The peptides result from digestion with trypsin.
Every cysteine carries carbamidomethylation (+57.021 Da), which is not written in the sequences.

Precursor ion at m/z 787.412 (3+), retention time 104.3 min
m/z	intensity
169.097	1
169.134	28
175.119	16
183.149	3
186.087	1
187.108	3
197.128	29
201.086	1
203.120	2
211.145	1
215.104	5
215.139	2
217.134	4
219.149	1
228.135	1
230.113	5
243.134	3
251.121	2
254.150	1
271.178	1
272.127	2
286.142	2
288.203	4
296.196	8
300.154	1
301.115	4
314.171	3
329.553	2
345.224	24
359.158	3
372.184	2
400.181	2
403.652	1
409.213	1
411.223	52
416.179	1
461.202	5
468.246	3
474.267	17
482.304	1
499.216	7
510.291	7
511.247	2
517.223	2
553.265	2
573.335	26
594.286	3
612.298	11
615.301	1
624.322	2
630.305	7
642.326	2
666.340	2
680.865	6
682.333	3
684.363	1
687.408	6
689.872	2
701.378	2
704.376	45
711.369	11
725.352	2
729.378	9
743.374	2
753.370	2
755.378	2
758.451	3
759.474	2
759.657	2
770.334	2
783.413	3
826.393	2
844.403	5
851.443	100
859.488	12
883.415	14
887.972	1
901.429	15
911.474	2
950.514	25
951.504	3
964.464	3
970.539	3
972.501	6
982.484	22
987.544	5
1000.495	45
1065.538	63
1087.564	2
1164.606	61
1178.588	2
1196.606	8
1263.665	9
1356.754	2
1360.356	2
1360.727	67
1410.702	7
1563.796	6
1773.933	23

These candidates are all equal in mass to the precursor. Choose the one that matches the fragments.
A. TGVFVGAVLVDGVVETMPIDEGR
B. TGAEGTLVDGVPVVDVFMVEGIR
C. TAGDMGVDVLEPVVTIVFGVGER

Best fit: B

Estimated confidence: 99%
Peak identities:
VP-CO internal 169.134
y_1 175.119
VD-CO internal 187.108
VP internal 197.128
AE internal 201.086
VD internal 215.104
TL internal 215.139
b_3 230.113
GVP internal 254.150
y_2-NH3 271.178
VEG internal 286.142
y_2 288.203
VPV internal 296.196
EGI internal 300.154
VVD internal 314.171
y_3 345.224
b_4 359.158
PVVD internal 411.223
b_5 416.179
y_4 474.267
b_6-H2O 499.216
PVVDV internal 510.291
b_6 517.223
y_5 573.335
b_7-H2O 612.298
b_7 630.305
y_12++ 680.865
a_8 701.378
y_6 704.376
b_8-H2O 711.369
b_8 729.378
b_9-H2O 826.393
b_9 844.403
y_7 851.443
b_10-H2O 883.415
b_10 901.429
y_8 950.514
a_11 972.501
b_11-H2O 982.484
b_11 1000.495
y_9 1065.538
y_10 1164.606
b_13 1196.606
y_11 1263.665
y_12 1360.727
b_15 1410.702